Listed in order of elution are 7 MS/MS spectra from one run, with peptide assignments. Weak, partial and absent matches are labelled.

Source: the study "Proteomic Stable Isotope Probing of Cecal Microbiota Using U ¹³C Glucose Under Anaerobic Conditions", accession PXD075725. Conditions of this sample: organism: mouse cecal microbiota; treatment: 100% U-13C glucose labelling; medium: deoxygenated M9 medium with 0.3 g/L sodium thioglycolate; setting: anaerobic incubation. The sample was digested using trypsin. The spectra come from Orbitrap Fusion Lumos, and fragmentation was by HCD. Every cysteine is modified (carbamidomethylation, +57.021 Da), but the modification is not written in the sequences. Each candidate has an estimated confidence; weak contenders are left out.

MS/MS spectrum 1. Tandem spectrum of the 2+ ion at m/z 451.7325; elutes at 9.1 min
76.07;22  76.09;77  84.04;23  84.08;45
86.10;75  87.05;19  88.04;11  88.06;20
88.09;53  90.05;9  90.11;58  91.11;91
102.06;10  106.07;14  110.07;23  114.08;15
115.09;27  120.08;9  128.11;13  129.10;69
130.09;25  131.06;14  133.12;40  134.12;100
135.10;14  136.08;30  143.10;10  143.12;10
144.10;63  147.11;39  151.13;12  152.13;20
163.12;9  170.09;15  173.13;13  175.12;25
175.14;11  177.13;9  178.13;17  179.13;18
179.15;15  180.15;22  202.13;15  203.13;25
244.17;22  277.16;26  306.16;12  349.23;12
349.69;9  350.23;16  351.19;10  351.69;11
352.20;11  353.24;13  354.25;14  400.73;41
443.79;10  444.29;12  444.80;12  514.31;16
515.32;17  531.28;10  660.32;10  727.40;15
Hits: unidentified

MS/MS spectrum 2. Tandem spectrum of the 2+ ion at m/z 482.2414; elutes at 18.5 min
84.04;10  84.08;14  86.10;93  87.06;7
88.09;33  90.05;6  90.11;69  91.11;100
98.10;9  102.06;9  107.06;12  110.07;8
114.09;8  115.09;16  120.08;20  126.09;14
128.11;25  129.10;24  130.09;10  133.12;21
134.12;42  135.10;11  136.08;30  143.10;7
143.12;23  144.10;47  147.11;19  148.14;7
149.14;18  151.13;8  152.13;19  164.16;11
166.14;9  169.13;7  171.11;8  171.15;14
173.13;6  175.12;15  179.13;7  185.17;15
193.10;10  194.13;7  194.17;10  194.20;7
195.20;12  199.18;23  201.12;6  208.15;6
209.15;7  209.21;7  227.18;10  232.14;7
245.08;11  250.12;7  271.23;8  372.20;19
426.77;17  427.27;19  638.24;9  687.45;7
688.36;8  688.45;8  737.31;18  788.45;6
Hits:
1) IIVMCDGR [tentative]
Ions assigned: 86.10 Imm-L/I; 175.12 y(1); 199.18 a(2); 227.18 b(2); 232.14 y(2); 638.24 y(5); 737.31 y(6)

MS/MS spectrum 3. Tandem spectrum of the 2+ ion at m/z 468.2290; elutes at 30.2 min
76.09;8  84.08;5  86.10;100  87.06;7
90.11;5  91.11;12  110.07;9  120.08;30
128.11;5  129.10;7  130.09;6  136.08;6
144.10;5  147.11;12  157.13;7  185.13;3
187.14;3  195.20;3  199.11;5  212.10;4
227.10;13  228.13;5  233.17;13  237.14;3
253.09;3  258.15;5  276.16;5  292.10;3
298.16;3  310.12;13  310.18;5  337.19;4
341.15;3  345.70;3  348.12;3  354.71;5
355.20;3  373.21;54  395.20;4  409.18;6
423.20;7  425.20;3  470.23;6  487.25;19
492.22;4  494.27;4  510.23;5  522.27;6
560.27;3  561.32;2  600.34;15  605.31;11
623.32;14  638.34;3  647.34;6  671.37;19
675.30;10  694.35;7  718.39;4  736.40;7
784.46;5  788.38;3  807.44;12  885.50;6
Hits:
1) FLDSYYK [fair]
Ions assigned: 84.08 Imm-K-NH3; 86.10 Imm-L/I; 120.08 Imm-F; 129.10 y(1)-H2O; 130.09 y(1)-NH3; 136.08 Imm-Y; 147.11 y(1); 233.17 a(2); 310.18 y(2); 560.27 y(4); 675.30 y(5); 788.38 y(6)

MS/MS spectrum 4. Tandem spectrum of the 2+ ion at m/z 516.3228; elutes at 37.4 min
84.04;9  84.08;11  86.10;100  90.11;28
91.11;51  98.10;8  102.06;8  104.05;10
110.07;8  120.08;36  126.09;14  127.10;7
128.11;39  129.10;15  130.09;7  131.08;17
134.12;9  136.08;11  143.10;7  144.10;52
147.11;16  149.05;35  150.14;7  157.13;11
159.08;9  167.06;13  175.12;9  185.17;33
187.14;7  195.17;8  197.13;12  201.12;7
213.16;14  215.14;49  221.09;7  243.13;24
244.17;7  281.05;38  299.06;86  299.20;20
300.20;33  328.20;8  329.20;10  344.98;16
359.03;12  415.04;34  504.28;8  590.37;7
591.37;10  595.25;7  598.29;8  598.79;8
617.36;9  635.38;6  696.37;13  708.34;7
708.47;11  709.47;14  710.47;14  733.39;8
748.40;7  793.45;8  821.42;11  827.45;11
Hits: unidentified

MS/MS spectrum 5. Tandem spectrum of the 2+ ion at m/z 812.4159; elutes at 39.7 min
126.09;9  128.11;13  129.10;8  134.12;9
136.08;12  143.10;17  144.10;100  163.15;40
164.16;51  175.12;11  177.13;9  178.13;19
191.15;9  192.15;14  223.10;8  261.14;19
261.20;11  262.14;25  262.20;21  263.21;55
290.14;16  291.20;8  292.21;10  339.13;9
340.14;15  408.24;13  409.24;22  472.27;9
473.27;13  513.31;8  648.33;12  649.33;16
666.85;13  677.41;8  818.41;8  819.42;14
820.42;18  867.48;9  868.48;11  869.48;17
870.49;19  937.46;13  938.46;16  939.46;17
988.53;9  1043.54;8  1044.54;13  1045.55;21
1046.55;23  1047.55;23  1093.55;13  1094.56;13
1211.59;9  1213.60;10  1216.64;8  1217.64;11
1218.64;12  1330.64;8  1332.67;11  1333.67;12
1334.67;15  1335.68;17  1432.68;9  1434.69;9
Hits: no confident match

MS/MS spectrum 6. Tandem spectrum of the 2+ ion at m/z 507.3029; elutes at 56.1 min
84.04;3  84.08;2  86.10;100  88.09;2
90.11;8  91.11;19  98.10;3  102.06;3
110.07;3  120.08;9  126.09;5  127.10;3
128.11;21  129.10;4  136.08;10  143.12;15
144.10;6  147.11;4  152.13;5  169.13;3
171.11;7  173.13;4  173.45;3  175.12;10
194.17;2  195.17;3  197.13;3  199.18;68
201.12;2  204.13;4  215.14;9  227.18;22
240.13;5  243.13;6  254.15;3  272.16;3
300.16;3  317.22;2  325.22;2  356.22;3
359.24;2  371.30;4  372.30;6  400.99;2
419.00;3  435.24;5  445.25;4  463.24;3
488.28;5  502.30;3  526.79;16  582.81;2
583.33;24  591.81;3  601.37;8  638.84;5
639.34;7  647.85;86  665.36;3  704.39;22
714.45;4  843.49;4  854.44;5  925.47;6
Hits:
1) LGEIIELAR [fair]
Ions assigned: 84.04 Imm-E-H2O; 86.10 Imm-L/I; 102.06 Imm-E; 143.12 a(2); 171.11 b(2); 175.12 y(1); 272.16 a(3); 300.16 b(3); 356.22 int(EII); 359.24 y(3); 488.28 y(4); 601.37 y(5); 714.45 y(6); 843.49 y(7)

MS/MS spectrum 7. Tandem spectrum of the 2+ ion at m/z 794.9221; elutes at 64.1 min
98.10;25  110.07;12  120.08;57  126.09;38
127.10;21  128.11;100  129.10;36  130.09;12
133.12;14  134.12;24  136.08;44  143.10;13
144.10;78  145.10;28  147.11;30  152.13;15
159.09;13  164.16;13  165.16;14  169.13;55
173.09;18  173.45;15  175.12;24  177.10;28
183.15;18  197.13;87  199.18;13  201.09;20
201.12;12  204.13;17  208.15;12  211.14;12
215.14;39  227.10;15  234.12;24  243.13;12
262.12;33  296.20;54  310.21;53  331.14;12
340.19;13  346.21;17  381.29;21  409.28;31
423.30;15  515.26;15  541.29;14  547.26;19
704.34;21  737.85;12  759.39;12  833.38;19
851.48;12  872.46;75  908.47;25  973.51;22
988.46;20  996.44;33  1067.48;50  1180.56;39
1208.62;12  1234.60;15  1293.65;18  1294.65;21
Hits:
1) VPVIIAYEGWDAAGK [firm]
Intensity explained: 40%
Bond coverage: 10 of 14
Residues whose order the peaks leave open: V1-P2, G9-D11
Ions assigned: 129.10 y(1)-H2O; 130.09 y(1)-NH3; 136.08 Imm-Y; 147.11 y(1); 159.09 Imm-W; 169.13 a(2); 197.13 b(2); 204.13 y(2); 296.20 b(3); 310.21 int(PVI); 346.21 y(4); 381.29 a(4); 409.28 b(4); 423.30 int(PVII); 704.34 y(7); 833.38 y(8); 996.44 y(9); 1067.48 y(10); 1180.56 y(11); 1293.65 y(12); 1294.65 y(12) 13C